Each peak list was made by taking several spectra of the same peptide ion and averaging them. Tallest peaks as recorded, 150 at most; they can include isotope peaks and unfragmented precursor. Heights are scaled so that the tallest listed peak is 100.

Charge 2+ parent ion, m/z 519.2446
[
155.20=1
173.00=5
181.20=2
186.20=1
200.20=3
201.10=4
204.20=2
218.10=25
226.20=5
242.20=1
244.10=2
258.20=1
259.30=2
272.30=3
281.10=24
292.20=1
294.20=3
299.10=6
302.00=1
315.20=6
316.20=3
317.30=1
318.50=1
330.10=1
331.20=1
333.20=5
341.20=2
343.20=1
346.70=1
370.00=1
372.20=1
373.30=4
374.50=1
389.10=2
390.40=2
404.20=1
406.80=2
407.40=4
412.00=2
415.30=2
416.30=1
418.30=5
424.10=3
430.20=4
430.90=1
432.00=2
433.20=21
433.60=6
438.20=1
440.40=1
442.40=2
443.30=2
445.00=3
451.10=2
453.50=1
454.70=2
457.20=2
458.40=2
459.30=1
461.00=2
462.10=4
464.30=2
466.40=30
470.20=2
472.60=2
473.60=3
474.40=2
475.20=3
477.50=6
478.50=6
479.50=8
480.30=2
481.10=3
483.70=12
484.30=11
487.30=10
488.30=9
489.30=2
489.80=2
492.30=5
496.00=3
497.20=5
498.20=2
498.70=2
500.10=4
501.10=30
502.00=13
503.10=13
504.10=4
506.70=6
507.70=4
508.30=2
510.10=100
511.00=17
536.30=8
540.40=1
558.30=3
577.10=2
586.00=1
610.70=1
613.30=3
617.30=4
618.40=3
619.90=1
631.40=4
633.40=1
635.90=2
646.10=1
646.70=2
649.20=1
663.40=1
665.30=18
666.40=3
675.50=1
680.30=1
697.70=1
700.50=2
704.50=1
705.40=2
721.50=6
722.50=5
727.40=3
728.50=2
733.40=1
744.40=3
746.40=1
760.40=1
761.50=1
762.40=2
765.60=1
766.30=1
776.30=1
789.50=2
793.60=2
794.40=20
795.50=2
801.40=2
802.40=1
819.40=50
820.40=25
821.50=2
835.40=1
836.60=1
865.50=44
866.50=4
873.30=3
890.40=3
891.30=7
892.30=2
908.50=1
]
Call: ATAEEEIM[Oxidation]K
Match confidence: near certain
Modifications: oxidation on M8; Chemical formula: C42H72N10O18S; Calculated monoisotopic mass: 1036.4747 Da; Intensity explained: 35%; Cleavages seen: 8 of 8; Stretches of unproven order: none
Peak annotations: 510.10 -> p-H2O++ | 865.50 -> y(7)+ | 433.20 -> y(7)++ | 794.40 -> y(6)+ | 665.30 -> y(5)+ | 483.70 -> y(8)++ | 484.30 -> b(5)-H2O+ | 536.30 -> y(4)+ | 891.30 -> b(8)+ | 226.20 -> b(3)-H2O+ | 173.00 -> b(2)+ | 866.50 -> y(7)+ isotope | 373.30 -> b(4)+ | 631.40 -> b(6)+ | 873.30 -> b(8)-H2O+ | 666.40 -> y(5)+ isotope | 294.20 -> y(2)+ | 744.40 -> b(7)+ | 613.30 -> b(6)-H2O+ | 244.10 -> b(3)+ | 892.30 -> b(8)+ isotope | 795.50 -> y(6)+ isotope

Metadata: Sample: Schizosaccharomyces pombe. Tandem mass spectra were obtained by CID. Fragments were measured at unit resolution, so match them within 0.5 m/z.